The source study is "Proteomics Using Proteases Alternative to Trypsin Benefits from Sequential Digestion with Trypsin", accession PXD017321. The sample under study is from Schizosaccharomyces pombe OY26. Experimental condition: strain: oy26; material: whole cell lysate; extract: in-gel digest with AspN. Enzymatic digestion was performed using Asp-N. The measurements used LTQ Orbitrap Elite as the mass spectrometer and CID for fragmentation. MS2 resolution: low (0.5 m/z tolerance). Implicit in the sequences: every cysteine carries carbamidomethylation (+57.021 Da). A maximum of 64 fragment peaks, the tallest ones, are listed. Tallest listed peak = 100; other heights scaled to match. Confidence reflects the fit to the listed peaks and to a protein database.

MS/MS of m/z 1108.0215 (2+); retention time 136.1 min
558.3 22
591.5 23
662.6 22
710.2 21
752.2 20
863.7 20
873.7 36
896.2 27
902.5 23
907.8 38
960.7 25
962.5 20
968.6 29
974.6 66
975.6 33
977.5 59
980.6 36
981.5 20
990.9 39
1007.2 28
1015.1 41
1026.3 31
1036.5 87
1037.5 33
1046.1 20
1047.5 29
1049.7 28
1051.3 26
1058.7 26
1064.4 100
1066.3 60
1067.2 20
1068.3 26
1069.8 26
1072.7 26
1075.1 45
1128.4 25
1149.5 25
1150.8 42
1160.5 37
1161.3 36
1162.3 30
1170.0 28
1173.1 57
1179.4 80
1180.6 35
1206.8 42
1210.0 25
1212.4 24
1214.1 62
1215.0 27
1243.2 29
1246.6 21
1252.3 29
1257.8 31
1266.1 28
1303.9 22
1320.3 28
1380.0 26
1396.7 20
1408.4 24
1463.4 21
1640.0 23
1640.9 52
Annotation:
y9: 1036.5
y10: 1149.5
y14: 1640.0
b9: 1066.3
b10: 1179.4
y5-H2O or b5-H2O: 558.3
y9 M+1: 1037.5
b9 M+1: 1067.2
b10 M+1: 1180.6
Plausible peptides:
1) DDESEPMYVLPLYSLLTTE: 45%
Observed mass: 2214.028 Da